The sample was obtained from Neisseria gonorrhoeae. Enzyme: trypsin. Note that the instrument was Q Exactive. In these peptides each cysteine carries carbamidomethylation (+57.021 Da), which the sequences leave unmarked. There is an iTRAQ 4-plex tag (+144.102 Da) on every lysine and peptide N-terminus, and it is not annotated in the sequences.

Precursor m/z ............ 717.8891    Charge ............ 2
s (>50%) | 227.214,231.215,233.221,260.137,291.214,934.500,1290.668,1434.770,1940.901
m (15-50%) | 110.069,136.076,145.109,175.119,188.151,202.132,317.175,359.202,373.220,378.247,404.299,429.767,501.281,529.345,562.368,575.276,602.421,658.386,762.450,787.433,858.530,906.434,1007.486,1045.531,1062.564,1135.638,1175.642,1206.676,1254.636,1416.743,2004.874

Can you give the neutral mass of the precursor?
Take the m/z, subtract 1.00728, multiply what remains by 2, and you get 1433.764 Da.

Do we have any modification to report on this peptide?
No, none.

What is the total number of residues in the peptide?
It contains 11 residues.

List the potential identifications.
* DLQFEEAAVLR (0.99)

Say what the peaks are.
precursor 1434.770
b1 260.137
y8 934.500
y10 1175.642
y1 175.119
b3 501.281
y7 787.433
intact tag 145.109
y9 1062.564
y5 529.345
y6 658.386
b2 373.220
b6 906.434
y9-NH3 1045.531
Probable second peptide in the scan: KNVLDYNAWAEGTLK (3+, m/z 718.74): y1 291.214, y2 404.299, y4 562.368, y6 762.450, b5 858.530, b7 1135.638, b8 1206.676